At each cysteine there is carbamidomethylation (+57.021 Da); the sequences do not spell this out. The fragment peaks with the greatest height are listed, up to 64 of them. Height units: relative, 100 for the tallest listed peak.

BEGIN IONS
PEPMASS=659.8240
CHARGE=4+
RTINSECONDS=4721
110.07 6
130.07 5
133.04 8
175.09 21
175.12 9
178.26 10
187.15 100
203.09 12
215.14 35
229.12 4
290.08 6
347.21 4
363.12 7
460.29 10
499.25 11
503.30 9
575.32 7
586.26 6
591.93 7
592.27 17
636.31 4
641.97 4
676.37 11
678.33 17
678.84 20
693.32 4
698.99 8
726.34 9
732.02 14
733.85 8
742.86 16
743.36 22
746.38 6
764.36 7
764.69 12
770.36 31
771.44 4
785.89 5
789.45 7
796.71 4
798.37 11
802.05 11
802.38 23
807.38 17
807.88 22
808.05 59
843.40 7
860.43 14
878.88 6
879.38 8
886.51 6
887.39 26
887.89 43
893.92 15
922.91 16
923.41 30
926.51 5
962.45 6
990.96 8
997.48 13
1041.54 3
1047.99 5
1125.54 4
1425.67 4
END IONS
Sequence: TLIDVNGHTDSTGSLQHNQDLSQR
Confidence: near certain, 99%
Elemental formula: C107H174N36O42 | From protein: Outer membrane lipoprotein (ompA, Q2K6F8) | Organism: Rhizobium etli | Order taken from the database: T1-L2, S11-L15, Q19-D20, L21-Q23
What each peak is: 110.07 (immonium H), 175.12 (y1), 187.15 (a2), 215.14 (b2), 229.12 (internal-ID), 499.25 (y8^2), 503.30 (y4), 641.97 (y17^3), 698.99 (y19^3), 732.02 (y20^3), 733.85 (y13-17^2), 746.38 (y6), 770.36 (y21^3), 785.89 (y14^2), 808.05 (y22^3), 843.40 (y15^2), 860.43 (y7), 893.92 (y16^2), 962.45 (y17^2), 990.96 (y18^2), 997.48 (y8), 1047.99 (y19^2), 1125.54 (y9)
Probable co-eluting peptide: MACEEGQEDHLTDLATR, charge 3, m/z 659.29; its peaks: 203.09 (b2), 347.21 (y3), 363.12 (b3), 460.29 (y4), 676.37 (y6), 789.45 (y7), 926.51 (y8), 1041.54 (y9)

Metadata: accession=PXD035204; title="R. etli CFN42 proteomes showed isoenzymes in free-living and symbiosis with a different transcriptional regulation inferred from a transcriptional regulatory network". Biological source: Rhizobium etli CFN 42. Sample conditions: strain: CFN42; material: bacteroids from root nodules; setting: symbiosis with Phaseolus vulgaris; time: 18 days post-inoculation. For digestion, trypsin was used. Mass spectrometer: LTQ. Fragmentation method: HCD.